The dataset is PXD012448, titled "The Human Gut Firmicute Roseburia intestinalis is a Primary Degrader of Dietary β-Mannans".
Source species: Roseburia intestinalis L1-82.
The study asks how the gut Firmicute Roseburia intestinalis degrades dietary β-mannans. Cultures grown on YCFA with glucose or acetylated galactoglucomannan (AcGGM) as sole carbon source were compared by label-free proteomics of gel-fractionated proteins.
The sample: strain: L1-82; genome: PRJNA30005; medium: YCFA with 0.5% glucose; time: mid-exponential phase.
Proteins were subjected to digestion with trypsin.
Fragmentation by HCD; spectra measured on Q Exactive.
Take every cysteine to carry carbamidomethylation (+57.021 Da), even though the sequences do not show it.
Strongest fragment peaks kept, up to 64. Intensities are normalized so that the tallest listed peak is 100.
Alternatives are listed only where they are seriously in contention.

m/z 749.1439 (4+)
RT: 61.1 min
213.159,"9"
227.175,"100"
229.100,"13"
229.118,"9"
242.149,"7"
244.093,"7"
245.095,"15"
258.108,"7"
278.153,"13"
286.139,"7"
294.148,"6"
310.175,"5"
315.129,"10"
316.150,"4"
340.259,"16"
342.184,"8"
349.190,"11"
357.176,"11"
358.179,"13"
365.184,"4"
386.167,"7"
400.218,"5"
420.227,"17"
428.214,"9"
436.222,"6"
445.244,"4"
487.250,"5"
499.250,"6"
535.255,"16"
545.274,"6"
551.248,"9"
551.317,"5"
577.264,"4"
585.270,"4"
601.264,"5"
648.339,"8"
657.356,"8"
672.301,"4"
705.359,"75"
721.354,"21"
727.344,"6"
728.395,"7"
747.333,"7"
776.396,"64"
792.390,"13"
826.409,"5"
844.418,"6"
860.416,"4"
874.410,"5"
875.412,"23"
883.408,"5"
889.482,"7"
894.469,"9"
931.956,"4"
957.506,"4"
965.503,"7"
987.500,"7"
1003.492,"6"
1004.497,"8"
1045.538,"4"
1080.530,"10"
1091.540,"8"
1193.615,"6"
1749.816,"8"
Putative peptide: ILIPM[Oxidation]INEAAFIKM[Oxidation]EGVSDIAGIDAAMK, fairly high, 90%
Mods: oxidation on M5 and oxidation on M14; Elemental formula: C132H221N31O41S3; Calculated mass: 2992.5323 Da; Mass error: +4.7 ppm; Intensity explained: 62%; Bonds covered: 12 of 27; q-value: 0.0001; Observed mass: 2992.546 Da; Order not shown by the fragments: P4-I12, K13-V17, S18-D19, M27-K28
Marked peaks:
213.159,"9" "unassigned"
227.175,"100" "b2"
229.100,"13" "unassigned"
229.118,"9" "internal DI"
242.149,"7" "internal IAG"
244.093,"7" "internal NE"
245.095,"15" "internal PM[Oxidation]"
258.108,"7" "internal DAA"
278.153,"13" "y2"
286.139,"7" "internal EGV"
294.148,"6" "unassigned"
310.175,"5" "unassigned"
315.129,"10" "internal NEA"
316.150,"4" "internal SDI"
340.259,"16" "b3"
342.184,"8" "unassigned"
349.190,"11" "y3"
357.176,"11" "internal INE"
358.179,"13" "internal IPM[Oxidation]"
365.184,"4" "unassigned"
386.167,"7" "internal NEAA"
400.218,"5" "unassigned"
420.227,"17" "y4"
428.214,"9" "internal INEA"
436.222,"6" "unassigned"
445.244,"4" "y9 2+"
487.250,"5" "unassigned"
499.250,"6" "unassigned"
535.255,"16" "y5"
545.274,"6" "unassigned"
551.248,"9" "unassigned"
551.317,"5" "unassigned"
577.264,"4" "unassigned"
585.270,"4" "unassigned"
601.264,"5" "internal PM[Oxidation]INE"
648.339,"8" "y6"
657.356,"8" "unassigned"
672.301,"4" "internal PM[Oxidation]INEA"
705.359,"75" "y7"
721.354,"21" "unassigned"
727.344,"6" "unassigned"
728.395,"7" "unassigned"
747.333,"7" "unassigned"
776.396,"64" "y8"
792.390,"13" "unassigned"
826.409,"5" "y16 2+"
844.418,"6" "unassigned"
860.416,"4" "unassigned"
874.410,"5" "unassigned"
875.412,"23" "unassigned"
883.408,"5" "unassigned"
889.482,"7" "y9"
894.469,"9" "unassigned"
931.956,"4" "unassigned"
957.506,"4" "unassigned"
965.503,"7" "unassigned"
987.500,"7" "unassigned"
1003.492,"6" "unassigned"
1004.497,"8" "unassigned"
1045.538,"4" "unassigned"
1080.530,"10" "unassigned"
1091.540,"8" "y11"
1193.615,"6" "unassigned"
1749.816,"8" "unassigned"